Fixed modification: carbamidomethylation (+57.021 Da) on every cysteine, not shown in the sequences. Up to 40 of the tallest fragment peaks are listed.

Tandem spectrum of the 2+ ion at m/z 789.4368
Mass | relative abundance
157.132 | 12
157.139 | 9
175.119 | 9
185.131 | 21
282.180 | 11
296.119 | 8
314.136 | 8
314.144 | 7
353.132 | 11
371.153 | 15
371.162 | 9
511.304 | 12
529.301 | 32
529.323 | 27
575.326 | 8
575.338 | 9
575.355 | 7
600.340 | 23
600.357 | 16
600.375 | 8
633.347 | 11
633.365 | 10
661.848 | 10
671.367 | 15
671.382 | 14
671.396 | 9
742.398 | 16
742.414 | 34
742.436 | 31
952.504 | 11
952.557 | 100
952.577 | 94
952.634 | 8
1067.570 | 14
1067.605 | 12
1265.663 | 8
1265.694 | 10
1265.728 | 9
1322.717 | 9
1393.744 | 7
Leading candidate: ALAGPTDPIAAAPGSIR
Confidence: near certain, 99%
Modified residues: none; Theoretical neutral mass: 1576.8573 Da; Cleavages seen: 10 of 16; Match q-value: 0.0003; Taxon: Streptomyces globisporus; Precursor neutral mass: 1576.859 Da; Stretches of unproven order: A1-L2, P5-T6, P8-I9, P13-I16
Annotated peaks:
| m/z | ion |
|---|---|
| 175.119 | y1 |
| 529.301 | y5 |
| 600.340 | y6 |
| 671.382 | y7 |
| 742.414 | y8 |
| 952.557 | y10 |
| 1067.570 | y11 |
| 1265.694 | y13 |
| 633.347 | y13²⁺ |
| 1322.717 | y14 |
| 661.848 | y14²⁺ |
| 1393.744 | y15 |
| 185.131 | b2 |
| 511.304 | y5-H2O |
| 157.132 | a2 |
| 282.180 | int. PIA |
| 314.136 | int. PTD |
| 371.153 | int. GPTD |

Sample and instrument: Species: Streptomyces globisporus. A Streptomyces globisporus isolate (strain M1) from the rhizosphere of a traditional medicinal plant was characterised as a source of antimicrobial secondary metabolites. Its intracellular proteome from mycelium of a three-day broth culture was profiled by a single label-free shotgun proteomics run. Sample details: strain: M1 (rhizosphere isolate); material: mycelium (intracellular proteins); time: 3 days; extract: tryptic/Lys-C peptides of TCA-precipitated protein. Protein cleavage by trypsin. The data come from TripleTOF 5600.